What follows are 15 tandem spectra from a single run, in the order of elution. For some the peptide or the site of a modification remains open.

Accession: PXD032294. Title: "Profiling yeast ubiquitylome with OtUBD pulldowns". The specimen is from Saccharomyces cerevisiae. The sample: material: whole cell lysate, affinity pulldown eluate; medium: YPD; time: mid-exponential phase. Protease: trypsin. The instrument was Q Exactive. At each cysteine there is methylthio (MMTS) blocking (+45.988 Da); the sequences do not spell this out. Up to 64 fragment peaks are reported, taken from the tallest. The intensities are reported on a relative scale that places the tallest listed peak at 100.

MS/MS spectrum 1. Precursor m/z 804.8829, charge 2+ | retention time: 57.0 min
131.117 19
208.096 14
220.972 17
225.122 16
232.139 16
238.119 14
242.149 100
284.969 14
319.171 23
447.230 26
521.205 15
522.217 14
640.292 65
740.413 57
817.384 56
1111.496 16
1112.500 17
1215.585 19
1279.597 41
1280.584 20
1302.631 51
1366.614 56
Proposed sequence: LQSPAFM[+15.9949]NQQQSGR picked at isotope +1
ID confidence: 99%
Alternative assignments: none in contention
Elemental formula: C66H106N22O23S; Backbone bonds with an ion: 7 of 13
Fragment ions:
242.15  b2
640.29  y11^2
1366.61  y12
817.38  y7
1279.60  y11
447.23  y4
319.17  y3
1215.59  y11-64
1112.50  y9 iso1
232.14  y2
225.12  b2-17
1111.50  y9

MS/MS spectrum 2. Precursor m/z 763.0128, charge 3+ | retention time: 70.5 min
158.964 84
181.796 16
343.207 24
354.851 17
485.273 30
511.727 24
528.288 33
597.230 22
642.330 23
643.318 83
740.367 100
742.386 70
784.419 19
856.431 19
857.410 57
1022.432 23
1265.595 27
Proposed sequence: NEQHSPTVESSSFDVN[+0.9840]NAPAR
ID confidence: 85%
Alternative assignments: none in contention
Elemental formula: C94H143N29O38; Backbone bonds with an ion: 6 of 20
Fragment ions:
643.32  y6
742.39  y7
857.41  y8
528.29  y5
1265.60  y12
511.73  b9^2
343.21  y3

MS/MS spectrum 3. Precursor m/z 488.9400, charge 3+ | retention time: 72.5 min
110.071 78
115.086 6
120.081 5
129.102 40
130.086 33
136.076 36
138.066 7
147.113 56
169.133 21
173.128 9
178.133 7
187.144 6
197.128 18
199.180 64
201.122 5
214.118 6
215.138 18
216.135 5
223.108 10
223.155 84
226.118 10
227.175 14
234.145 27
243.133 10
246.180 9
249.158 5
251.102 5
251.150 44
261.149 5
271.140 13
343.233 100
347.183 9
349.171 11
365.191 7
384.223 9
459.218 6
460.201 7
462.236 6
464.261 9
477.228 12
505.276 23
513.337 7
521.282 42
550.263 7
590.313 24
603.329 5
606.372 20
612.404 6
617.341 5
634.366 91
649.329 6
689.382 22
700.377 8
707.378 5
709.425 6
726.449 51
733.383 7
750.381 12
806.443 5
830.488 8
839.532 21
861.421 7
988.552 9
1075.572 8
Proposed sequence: LIYSGK[+114.0429]VLQDSK
ID confidence: 90%
Alternative assignments: none in contention
Elemental formula: C65H109N17O21; Backbone bonds with an ion: 8 of 11
Fragment ions:
199.18  a2
147.11  y1
129.10  y1-18
136.08  imm Y
130.09  y1-17
234.15  y2
590.31  y5
689.38  y6
227.18  b2
477.23  y4
349.17  y3
1075.57  y9
550.26  int. YSGK[+114.0429]
460.20  y4-17
459.22  y4-18
216.14  y2-18

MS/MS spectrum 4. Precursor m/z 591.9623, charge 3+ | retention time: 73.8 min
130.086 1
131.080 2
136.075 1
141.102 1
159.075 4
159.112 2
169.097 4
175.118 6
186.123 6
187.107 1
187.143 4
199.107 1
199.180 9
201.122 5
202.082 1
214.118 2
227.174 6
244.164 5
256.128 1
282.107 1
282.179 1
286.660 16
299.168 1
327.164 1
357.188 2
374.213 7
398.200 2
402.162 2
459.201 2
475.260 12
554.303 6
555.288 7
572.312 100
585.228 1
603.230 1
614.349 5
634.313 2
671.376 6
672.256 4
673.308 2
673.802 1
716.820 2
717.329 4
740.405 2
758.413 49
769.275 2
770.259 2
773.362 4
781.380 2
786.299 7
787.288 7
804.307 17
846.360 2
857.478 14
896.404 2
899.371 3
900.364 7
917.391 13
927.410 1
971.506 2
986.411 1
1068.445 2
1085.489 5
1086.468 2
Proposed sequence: ASN[+0.9840]GASNSNIVSVPTGAAR
ID confidence: 95%
Alternative assignments: none in contention
Elemental formula: C71H120N24O29; Backbone bonds with an ion: 11 of 18
Fragment ions:
572.31  y6
758.41  y8
804.31  b9
286.66  y6^2
857.48  y9
917.39  b10
475.26  y5
374.21  y4
900.36  b10-17
555.29  y6-17
787.29  b9-17
786.30  b9-18
671.38  y7
554.30  y6-18
175.12  y1
1085.49  b12-18
159.08  b2
169.10  int. VS-18
672.26  b8-18
159.11  int. VS-28
740.41  y8-18
357.19  y4-17
1086.47  b12-17
402.16  b5
398.20  int. PTGAA
131.08  a2
199.11  int. PT
187.11  int. VS
327.16  int. PTGA
585.23  b7-18
202.08  int. SN
603.23  b7
256.13  int. PTG

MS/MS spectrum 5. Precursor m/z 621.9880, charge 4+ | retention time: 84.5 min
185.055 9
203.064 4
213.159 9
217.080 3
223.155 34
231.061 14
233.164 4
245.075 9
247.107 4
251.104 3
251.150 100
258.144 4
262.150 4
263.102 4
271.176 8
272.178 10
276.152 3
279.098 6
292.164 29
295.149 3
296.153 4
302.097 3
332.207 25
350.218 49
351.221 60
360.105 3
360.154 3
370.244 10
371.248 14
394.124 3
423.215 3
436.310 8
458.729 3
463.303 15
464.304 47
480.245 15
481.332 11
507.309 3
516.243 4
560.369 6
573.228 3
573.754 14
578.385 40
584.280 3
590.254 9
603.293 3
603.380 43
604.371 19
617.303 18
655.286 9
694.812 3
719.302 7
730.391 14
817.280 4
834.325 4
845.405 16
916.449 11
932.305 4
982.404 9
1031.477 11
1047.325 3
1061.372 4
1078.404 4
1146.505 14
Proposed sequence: KYS[+79.9663]DNEDDEYDDADLHGFEK
ID confidence: 95%
Alternative assignments: none in contention
Elemental formula: C102H142N25O46P; Backbone bonds with an ion: 13 of 19
Fragment ions:
292.16  b2
617.30  y5
845.41  y7
480.25  y4
573.75  y10^2
1146.51  y10
730.39  y6
916.45  y8
1031.48  y9
655.29  y11^2
590.25  b5-98
719.30  b6-98
834.33  b7-98
817.28  b6
1078.40  b9-98
932.31  b7
516.24  y9^2
258.14  y2-18
394.12  int. YDD
302.10  int. DDA
458.73  y8^2
1047.33  b8
360.11  int. EDD
423.22  y7^2
360.15  b6-98^2
276.15  y2

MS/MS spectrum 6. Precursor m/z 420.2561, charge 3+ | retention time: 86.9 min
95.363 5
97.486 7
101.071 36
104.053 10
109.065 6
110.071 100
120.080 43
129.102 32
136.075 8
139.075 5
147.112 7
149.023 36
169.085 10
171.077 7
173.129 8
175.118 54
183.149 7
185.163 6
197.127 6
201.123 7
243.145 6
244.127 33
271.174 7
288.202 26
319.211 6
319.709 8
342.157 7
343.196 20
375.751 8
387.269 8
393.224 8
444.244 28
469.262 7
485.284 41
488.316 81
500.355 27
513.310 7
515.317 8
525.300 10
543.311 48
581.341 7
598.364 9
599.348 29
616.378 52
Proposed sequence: KDTVVVQSLIR picked at isotope +1
ID confidence: 98%
Alternative assignments: none in contention
Elemental formula: C55H100N16O17; Backbone bonds with an ion: 7 of 10
Fragment ions:
488.32  y4
175.12  y1
616.38  y5
543.31  b5
101.07  imm Q
244.13  b2
599.35  y5-17
444.24  b4
288.20  y2
525.30  b5-18
598.36  y5-18
515.32  a5
173.13  int. TV-28
271.17  y2-17
201.12  int. TV

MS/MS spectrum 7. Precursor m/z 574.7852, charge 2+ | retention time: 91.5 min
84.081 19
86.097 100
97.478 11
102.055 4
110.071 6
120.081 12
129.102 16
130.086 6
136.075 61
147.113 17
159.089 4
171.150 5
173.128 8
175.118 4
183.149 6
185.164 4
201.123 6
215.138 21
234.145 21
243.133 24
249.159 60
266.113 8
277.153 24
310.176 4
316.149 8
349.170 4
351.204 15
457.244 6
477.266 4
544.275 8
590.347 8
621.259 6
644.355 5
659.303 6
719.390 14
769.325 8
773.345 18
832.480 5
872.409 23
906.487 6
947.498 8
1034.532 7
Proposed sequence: YLVNN[+0.9840]SFYK
ID confidence: 95%
Alternative assignments: none in contention
Elemental formula: C55H77N11O16; Backbone bonds with an ion: 7 of 8
Fragment ions:
86.10  imm L/I
136.08  imm Y
249.16  a2
277.15  b2
872.41  y7
84.08  imm K-17
773.35  y6
147.11  y1
129.10  y1-18
120.08  imm F
544.28  y4
457.24  y3
659.30  y5
130.09  y1-17
310.18  y2

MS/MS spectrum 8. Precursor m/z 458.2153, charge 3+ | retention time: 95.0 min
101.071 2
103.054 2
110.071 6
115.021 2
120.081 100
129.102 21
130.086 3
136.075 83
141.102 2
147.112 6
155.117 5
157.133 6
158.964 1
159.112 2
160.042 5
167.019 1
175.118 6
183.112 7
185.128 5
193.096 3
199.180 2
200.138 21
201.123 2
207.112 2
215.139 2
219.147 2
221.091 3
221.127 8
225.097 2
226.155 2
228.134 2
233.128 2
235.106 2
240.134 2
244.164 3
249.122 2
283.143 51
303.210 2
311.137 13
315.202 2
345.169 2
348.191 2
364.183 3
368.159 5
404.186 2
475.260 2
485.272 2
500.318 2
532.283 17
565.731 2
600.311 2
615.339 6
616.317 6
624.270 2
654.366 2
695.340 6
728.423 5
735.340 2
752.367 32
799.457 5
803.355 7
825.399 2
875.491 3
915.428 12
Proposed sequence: FYFYGYGGDRK
ID confidence: 99%
Alternative assignments: none in contention
Elemental formula: C67H85N15O17; Backbone bonds with an ion: 8 of 10
Fragment ions:
120.08  imm F
136.08  imm Y
283.14  a2
752.37  y7
129.10  y1-18
532.28  y5
311.14  b2
915.43  y8
147.11  y1
695.34  y6
368.16  int. FYG
193.10  int. YG-28
130.09  y1-17
221.09  int. YG
303.21  y2
735.34  y7-17
475.26  y4

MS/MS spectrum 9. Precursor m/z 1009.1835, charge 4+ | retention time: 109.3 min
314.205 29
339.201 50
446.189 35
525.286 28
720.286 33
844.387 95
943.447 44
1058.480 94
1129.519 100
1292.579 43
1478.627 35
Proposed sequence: TSQEYEPIQWSDESQTNNDSVNDAYADVNTTHESR picked at isotope +3
ID confidence: 45%
Alternative assignments: TSQEYEPIQWSDESQTNNDSVN[+0.9840]DAYADVNTTHESR picked at isotope +2 (5%)
Fragment ions for the leading candidate:
1129.52  y10
844.39  y7
1058.48  y9
339.20  int. PIQ
943.45  y8
1292.58  y11
446.19  b4
1478.63  y13
720.29  b6-18

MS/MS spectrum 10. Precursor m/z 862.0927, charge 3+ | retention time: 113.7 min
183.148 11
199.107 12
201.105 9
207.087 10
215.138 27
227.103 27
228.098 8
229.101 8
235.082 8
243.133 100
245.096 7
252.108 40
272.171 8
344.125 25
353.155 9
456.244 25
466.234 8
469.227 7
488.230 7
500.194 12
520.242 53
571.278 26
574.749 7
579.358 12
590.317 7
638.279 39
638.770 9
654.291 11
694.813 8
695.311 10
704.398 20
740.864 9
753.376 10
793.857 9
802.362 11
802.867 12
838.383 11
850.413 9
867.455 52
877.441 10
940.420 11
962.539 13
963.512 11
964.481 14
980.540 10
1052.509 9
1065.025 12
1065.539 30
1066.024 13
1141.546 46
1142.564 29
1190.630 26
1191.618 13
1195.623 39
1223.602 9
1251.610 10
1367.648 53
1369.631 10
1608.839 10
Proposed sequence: HNTLWADHGDQISQIYTGTNALK picked at isotope +1
ID confidence: 99%
Alternative assignments: none in contention
Elemental formula: C113H171N33O37; Backbone bonds with an ion: 11 of 22
Fragment ions:
867.46  y8
252.11  b2
638.28  b11^2
1195.62  y11
704.40  y7
962.54  y9-18
802.87  b14^2 iso1
802.36  b14^2
963.51  y9-17
838.38  b7
980.54  y9
695.31  b12^2 iso1
1608.84  y15
793.86  b14-17^2
353.16  b3
1223.60  y22^2
466.23  b4
694.81  b12^2
235.08  b2-17
488.23  b8^2

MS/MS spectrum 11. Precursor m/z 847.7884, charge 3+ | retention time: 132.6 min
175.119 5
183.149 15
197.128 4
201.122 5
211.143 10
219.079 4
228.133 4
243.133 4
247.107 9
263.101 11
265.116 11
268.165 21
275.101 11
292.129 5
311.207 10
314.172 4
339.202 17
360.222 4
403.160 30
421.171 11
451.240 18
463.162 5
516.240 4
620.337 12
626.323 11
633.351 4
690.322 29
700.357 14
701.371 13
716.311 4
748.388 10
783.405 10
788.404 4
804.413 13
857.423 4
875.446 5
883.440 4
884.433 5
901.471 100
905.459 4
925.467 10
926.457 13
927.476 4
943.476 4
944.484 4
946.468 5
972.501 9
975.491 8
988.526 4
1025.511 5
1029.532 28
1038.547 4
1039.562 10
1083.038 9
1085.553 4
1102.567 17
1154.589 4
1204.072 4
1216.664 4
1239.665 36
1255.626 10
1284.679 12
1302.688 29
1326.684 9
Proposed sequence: KN[+0.9840]SISGLSSLNLSPLGAPGNSSVNVK
ID confidence: 90%
Alternative assignments: none in contention
Elemental formula: C108H185N31O39; Backbone bonds with an ion: 14 of 25
Fragment ions:
901.47  y9
1239.67  y13
1302.69  b13
1029.53  y11
268.17  int. PLG
451.24  y9^2
339.20  int. PLGA
1102.57  b11
183.15  int. PL-28
700.36  b14^2
701.37  b7
804.41  y8
1284.68  b13-18
620.34  y13^2
748.39  b15-17^2
211.14  int. PL
972.50  y10
1083.04  b23-17^2
1326.68  y14
201.12  int. SI
875.45  b9
946.47  b20-17^2
884.43  y9-17
360.22  y3
788.40  b8
633.35  y6
988.53  b10
228.13  int. LN
1085.55  b11-17
857.42  b9-18

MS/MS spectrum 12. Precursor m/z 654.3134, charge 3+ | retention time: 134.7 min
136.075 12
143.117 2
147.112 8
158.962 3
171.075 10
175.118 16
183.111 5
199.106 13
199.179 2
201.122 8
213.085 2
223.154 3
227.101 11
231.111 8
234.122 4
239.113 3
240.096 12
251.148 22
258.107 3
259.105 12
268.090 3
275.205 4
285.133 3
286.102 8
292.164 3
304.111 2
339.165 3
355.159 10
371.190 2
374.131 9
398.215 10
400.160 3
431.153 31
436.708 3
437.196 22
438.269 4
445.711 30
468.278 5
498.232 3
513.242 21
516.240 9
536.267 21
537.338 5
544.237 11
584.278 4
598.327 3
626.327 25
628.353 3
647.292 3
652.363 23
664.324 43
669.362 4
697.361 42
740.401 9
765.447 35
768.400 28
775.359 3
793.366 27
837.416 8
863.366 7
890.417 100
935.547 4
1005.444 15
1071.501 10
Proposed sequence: LHFDIAASTDPEQVCIR
ID confidence: 99%
Alternative assignments: none in contention
Elemental formula: C84H133N23O27S2; Backbone bonds with an ion: 13 of 16
Fragment ions:
890.42  y7
664.32  y5
697.36  b6
445.71  y7^2
768.40  b7
793.37  y6
626.33  b5
251.15  b2
437.20  y3
536.27  y4
513.24  b4
175.12  y1
1005.44  y8
199.11  int. PE-28
240.10  int. EQ-18
227.10  int. PE
355.16  int. PEQ
398.22  b3
1071.50  b10
740.40  a7
837.42  b8-18
286.10  int. STD-18
775.36  y6-18
258.11  int. EQ
647.29  y5-17
400.16  int. HFD
598.33  a5
436.71  y7-18^2
285.13  int. HF
223.15  a2
371.19  int. DIAA
213.09  int. DP
304.11  int. STD

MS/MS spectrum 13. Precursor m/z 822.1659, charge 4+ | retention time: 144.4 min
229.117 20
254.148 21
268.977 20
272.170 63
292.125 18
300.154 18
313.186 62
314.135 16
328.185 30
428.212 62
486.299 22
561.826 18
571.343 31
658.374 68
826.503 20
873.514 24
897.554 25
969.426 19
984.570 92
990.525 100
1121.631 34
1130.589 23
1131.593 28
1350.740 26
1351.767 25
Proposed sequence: NVVDIFSDDDGKPSSSSLASAAHSANLITIPR picked at isotope +1
ID confidence: 90%
Alternative assignments: none in contention
Elemental formula: C140H226N40O51; Backbone bonds with an ion: 10 of 31
Fragment ions:
990.53  y20^2
984.57  y9
272.17  y2
313.19  b3
428.21  b4
1121.63  y10
328.19  int. VDI
1131.59  y23-18^2
1350.74  y13
897.55  y8
486.30  y4
229.12  int. DI
826.50  y7

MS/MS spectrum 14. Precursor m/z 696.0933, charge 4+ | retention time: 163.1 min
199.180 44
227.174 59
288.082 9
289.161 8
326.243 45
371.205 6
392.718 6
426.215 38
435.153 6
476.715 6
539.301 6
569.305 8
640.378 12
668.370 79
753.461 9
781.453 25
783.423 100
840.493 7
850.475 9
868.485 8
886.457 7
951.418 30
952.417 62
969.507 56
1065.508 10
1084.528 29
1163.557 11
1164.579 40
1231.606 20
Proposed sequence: DVRPTVISTFN[+0.9840]GDFFDWPFIHNR
ID confidence: 55%
Alternative assignments: DVRPTVISTFNGDFFDWPFIHNR picked at isotope +1 (35%)
Fragment ions for the leading candidate:
783.42  y6
668.37  b6
969.51  y7
426.22  y3
1084.53  y8
781.45  b7
1231.61  y9
640.38  a6
753.46  a7
850.48  b8-18
288.08  int. N[+0.9840]GD
289.16  y2
569.31  b5
868.49  b8
840.49  a8
371.21  b3
435.15  int. FN[+0.9840]GD
539.30  y4

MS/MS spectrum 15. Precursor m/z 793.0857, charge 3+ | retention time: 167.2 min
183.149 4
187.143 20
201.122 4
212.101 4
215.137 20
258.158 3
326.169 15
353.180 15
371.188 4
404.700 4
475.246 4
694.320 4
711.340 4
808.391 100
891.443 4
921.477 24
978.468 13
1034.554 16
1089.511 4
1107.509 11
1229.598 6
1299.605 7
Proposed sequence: ELQPIDFLDTGLLLPNTSFSR picked at isotope +1
ID confidence: 90%
Alternative assignments: none in contention
Elemental formula: C108H170N26O34; Backbone bonds with an ion: 6 of 20
Fragment ions:
808.39  y7
921.48  y8
215.14  a2
1034.55  y9
326.17  int. PID
353.18  b3-18
1229.60  b11
371.19  b3
711.34  y6
694.32  y6-17
212.10  int. PN
404.70  y7^2